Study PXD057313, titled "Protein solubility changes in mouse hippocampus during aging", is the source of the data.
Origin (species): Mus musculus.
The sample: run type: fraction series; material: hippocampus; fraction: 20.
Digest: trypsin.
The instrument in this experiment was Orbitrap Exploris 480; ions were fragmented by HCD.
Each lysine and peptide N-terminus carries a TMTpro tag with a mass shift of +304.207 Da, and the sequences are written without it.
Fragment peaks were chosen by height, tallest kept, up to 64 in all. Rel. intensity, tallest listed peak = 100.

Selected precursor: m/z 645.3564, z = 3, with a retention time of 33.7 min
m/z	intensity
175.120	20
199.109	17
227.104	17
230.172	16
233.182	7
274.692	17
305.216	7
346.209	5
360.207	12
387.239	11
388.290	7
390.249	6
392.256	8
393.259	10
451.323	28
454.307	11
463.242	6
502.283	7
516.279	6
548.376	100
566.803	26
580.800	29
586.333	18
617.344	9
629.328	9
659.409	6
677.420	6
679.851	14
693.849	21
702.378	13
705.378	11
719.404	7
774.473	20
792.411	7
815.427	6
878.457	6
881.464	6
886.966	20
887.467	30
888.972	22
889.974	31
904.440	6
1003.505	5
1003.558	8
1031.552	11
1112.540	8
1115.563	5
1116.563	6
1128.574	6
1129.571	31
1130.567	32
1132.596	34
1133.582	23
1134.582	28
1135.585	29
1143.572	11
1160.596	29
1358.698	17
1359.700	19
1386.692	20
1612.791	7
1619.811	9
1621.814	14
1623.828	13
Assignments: 274.692 y2++; 305.216 tag ion; 360.207 b3++; 451.323 y1; 516.279 b7++; 548.376 y2; 580.800 b8++; 629.328 b9++; 659.409 y3-H2O; 677.420 y3; 693.849 b10++; 702.378 b3-NH3; 719.404 b3; 774.473 y4; 1003.558 a7; 1031.552 b7; 1132.596 a8; 1143.572 b8-NH3; 1160.596 b8; 1358.698 a10; 1359.700 a10 isotope; 1386.692 b10
Possible peptides: {"EREPGSAEPEPK": "99%"}
Mods: only the fixed ones
Chemical formula: C71[13C]14H138N18[15N]4O28
Monoisotopic mass: 1933.0402 Da
Precursor error: +3.7 ppm
Explained intensity: 43%
Source protein: OTU domain-containing protein 4 (Otud4, B2RRE7)
Measured neutral mass: 1933.047 Da
Order not shown by the fragments: E1-E3, P4-A7